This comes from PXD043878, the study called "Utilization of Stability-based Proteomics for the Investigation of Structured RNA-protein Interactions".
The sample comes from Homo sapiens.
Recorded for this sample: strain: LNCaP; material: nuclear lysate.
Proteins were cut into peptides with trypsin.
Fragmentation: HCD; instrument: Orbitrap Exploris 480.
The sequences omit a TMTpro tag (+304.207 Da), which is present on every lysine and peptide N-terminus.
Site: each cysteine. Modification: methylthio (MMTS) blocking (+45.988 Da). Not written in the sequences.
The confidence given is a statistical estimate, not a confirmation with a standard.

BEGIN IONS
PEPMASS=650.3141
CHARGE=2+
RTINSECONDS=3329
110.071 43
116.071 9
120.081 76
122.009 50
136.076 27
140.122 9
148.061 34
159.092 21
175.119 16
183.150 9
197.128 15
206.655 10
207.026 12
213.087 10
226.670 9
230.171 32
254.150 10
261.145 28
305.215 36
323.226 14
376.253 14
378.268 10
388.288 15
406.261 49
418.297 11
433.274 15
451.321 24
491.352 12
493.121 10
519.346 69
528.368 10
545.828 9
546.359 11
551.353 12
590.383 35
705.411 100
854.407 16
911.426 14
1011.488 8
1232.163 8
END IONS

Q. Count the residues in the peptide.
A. 9 amino acid residues.

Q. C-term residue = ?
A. Glutamate, E.

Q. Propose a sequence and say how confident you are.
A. TIADCGQLE
Reliability: very strong

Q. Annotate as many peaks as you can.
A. y1 148.06, y2 261.15, tag ion 305.22, a1 378.27, b1 406.26, a2 491.35, b2 519.35, b3 590.38, b4 705.41, b5 854.41, b6 911.43